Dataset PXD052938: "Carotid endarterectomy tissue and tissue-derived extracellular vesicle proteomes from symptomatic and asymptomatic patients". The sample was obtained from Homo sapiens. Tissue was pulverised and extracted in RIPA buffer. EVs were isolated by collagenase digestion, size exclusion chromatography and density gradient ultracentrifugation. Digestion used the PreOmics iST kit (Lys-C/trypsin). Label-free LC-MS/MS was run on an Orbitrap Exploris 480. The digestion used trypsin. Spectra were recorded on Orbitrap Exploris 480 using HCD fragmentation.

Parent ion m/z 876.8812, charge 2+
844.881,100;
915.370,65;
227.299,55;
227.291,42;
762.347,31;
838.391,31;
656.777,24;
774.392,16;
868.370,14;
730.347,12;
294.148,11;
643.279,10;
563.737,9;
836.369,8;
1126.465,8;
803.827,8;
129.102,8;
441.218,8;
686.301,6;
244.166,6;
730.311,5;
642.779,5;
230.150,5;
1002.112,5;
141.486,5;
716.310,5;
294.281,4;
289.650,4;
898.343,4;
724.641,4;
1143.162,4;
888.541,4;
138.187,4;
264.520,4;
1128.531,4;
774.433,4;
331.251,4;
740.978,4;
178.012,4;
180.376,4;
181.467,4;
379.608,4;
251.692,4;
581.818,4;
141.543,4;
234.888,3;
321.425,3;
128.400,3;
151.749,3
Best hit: NDGHYRGDPNWFM(ox)K 90%
Modified residues: oxidation on M13; Molecular formula: C77H105N23O23S; Precursor mass error: +0.2 ppm; Backbone bonds with an ion: 6 of 13; Protein: Transgelin (TAGLN, Q01995); Taxon: Homo sapiens; Observed mass: 1751.748 Da; Residues the ladder does not order: N1-D2, G3-D8, P9-N10
Interpreted peaks:
| m/z | ion |
|---|---|
| 294.148 | y2+ |
| 441.218 | y3+ |
| 838.391 | y6+ |
| 762.347 | y12++ |
| 915.370 | b8+ |
| 1126.465 | b10+ |
| 563.737 | b10++ |
| 656.777 | b11++ |
| 730.311 | b12++ |
| 803.827 | b13++ |
| 129.102 | y1-H2O+ |
| 230.150 | y2-CH4SO+ |
| 774.392 | y6-CH4SO+ |
| 730.347 | y12-CH4SO++ |
| 898.343 | b8-NH3+ |
| 844.881 | precursor-CH4SO++ |
| 868.370 | precursor-NH3++ |